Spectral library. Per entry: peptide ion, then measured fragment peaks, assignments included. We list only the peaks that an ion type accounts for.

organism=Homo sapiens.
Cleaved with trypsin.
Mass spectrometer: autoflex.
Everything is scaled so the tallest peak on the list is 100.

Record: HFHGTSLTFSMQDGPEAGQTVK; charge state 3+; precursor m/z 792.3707
- 432.21 = 16 b8-H2O^2
- 514.74 = 24 b9^2
- 532.31 = 29 y5
- 549.26 = 27 b10-H2O^2
- 558.26 = 36 b10^2
- 565.27 = 12 y11^2
- 603.34 = 9 y6
- 667.30 = 7 b6
- 687.82 = 36 b12^2
- 732.39 = 8 y7
- 745.33 = 25 b13^2
- 745.83 = 33 b13^2 iso1
- 773.84 = 22 b14^2
- 780.37 = 14 b7
- 829.44 = 43 y8
- 863.41 = 14 b8-H2O
- 881.42 = 16 b8
- 886.46 = 40 y9
- 886.89 = 15 b16^2
- 1001.49 = 100 y10
- 1006.42 = 8 b19-NH3^2
- 1097.52 = 12 b10-H2O
- 1129.53 = 24 y11
Confidence in the match: 0.99

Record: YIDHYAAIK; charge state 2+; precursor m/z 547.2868
- 249.16 = 22 a2
- 392.18 = 10 b3
- 409.21 = 16 y7^2
- 487.19 = 15 int. DHYA
- 529.24 = 8 b4
- 565.34 = 26 y5
- 692.30 = 9 b5
- 702.39 = 44 y6
- 763.34 = 11 b6
- 817.42 = 100 y7
- 834.37 = 58 b7
- 930.50 = 15 y8
Confidence in the match: 0.99

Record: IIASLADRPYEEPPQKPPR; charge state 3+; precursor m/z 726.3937
- 369.22 = 4 y3
- 410.24 = 13 y7^2
- 480.32 = 5 b5-H2O
- 498.33 = 5 b5
- 539.28 = 5 y9^2
- 660.83 = 6 y11-NH3^2
- 688.70 = 15 y18^3
- 720.39 = 4 parent-H2O^3
- 747.39 = 6 y12^2
- 819.48 = 9 y7
- 840.43 = 15 y14^2
- 840.50 = 5 b8
- 896.97 = 15 y15^2
- 940.48 = 26 y16^2
- 948.52 = 7 y8
- 967.49 = 7 y17-NH3^2
- 976.01 = 100 y17^2
- 1032.55 = 13 y18^2
- 1033.05 = 21 y18^2 iso1
- 1358.68 = 15 b12
Confidence in the match: 0.99

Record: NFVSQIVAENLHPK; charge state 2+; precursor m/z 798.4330
- 234.12 = 22 a2
- 244.16 = 13 y2
- 262.12 = 31 b2
- 361.18 = 31 b3
- 381.22 = 9 y3
- 404.72 = 5 y7^2
- 494.31 = 9 y4
- 558.26 = 5 b5-H2O
- 559.25 = 6 b5-NH3
- 576.27 = 15 b5
- 608.35 = 7 y5
- 618.34 = 10 y11^2
- 667.87 = 8 y12^2
- 671.34 = 6 b6-H2O
- 689.36 = 27 b6
- 737.39 = 9 y6
- 771.41 = 5 b7-NH3
- 788.44 = 11 b7
- 789.41 = 7 parent-H2O^2
- 789.90 = 7 parent-NH3^2
- 808.43 = 61 y7
- 907.50 = 100 y8
- 1020.58 = 29 y9
- 1148.64 = 21 y10
- 1235.67 = 27 y11
- 1236.67 = 32 y11 iso1
- 1334.73 = 9 y12
- 1352.71 = 6 b12
Confidence in the match: 0.99